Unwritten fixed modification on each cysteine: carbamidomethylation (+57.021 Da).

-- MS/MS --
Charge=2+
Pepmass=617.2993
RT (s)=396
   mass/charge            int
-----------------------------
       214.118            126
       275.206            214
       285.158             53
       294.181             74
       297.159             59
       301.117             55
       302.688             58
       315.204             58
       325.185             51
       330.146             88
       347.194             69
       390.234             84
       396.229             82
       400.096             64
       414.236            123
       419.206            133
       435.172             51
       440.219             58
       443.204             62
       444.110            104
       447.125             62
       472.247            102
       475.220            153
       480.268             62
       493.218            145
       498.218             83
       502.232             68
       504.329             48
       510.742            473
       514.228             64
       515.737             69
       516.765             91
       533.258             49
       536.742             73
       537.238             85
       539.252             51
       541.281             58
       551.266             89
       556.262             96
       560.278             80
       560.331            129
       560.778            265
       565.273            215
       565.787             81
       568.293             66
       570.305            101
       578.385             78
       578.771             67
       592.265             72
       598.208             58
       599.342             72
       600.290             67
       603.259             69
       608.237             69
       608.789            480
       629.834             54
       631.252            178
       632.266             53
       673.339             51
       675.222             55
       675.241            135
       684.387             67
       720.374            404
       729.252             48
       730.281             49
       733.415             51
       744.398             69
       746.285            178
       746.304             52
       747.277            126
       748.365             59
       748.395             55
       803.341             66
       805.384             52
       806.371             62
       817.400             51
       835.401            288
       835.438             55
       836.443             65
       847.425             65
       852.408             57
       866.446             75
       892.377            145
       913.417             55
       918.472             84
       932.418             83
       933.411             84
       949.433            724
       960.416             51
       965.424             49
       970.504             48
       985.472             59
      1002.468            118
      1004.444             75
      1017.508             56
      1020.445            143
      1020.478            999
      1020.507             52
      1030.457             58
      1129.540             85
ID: NVANDCGLDKK
P(correct): 0.99
Chemical formula: C49H84N16O19S
Error: +1.7 ppm
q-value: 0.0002
Annotation: 275.206: y2, 390.234: y3, 560.331: y5, 720.374: y6, 835.401: y7, 949.433: y8, 475.220: y8²⁺, 1020.478: y9, 510.742: y9²⁺, 560.278: y10²⁺, 214.118: b2, 285.158: b3, 514.228: b5, 817.400: y7-H2O, 932.418: y8-NH3, 1002.468: y9-H2O, 502.232: y9-NH3²⁺, 551.266: y10-H2O²⁺, 608.789: prec-NH3²⁺, 301.117: int(AND), 414.236: int(GLDK)

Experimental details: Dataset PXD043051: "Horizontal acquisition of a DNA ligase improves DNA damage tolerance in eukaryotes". Sample organism: Adineta vaga. Sample conditions: material: whole animal soluble protein extract. Protein cleavage by trypsin. The experiment used timsTOF Pro as its mass spectrometer.